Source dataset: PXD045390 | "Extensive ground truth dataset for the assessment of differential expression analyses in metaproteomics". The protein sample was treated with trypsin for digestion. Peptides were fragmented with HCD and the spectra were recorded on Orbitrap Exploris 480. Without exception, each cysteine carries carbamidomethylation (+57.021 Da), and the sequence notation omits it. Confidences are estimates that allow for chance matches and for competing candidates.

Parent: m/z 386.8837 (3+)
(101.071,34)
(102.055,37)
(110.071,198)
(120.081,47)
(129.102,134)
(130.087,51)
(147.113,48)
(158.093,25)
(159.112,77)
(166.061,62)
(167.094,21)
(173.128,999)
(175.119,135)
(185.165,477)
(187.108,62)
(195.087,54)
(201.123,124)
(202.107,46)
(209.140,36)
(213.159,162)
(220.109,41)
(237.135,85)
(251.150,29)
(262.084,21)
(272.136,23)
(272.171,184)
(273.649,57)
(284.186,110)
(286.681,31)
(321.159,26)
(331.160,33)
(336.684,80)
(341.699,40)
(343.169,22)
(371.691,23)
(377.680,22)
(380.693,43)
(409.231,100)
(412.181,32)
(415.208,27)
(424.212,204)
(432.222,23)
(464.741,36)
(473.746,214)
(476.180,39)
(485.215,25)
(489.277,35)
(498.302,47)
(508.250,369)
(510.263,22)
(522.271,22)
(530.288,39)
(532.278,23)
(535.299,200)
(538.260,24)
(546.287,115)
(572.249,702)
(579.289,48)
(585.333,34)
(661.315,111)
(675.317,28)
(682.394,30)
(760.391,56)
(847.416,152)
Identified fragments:
  110.071 imm H
  158.093 y(1)-NH3
  175.119 y(1)
  185.165 a(2)
  213.159 b(2)
  272.171 y(2)
  273.649 y(4)++
  331.160 y(5)++
  371.691 y(6)-H2O++
  380.693 y(6)++
  409.231 y(3)
  415.208 y(7)-H2O++
  424.212 y(7)++
  464.741 y(8)-H2O++
  473.746 y(8)++
  530.288 y(9)++
  546.287 y(4)
  661.315 y(5)
  760.391 y(6)
  847.416 y(7)
Potential peptides: {"VLVSVDHHPR": "confident, 99%"}
Mods: none
Chemical formula: C51H83N17O14
Theoretical neutral mass: 1157.6305 Da
Precursor mass error: -1.1 ppm
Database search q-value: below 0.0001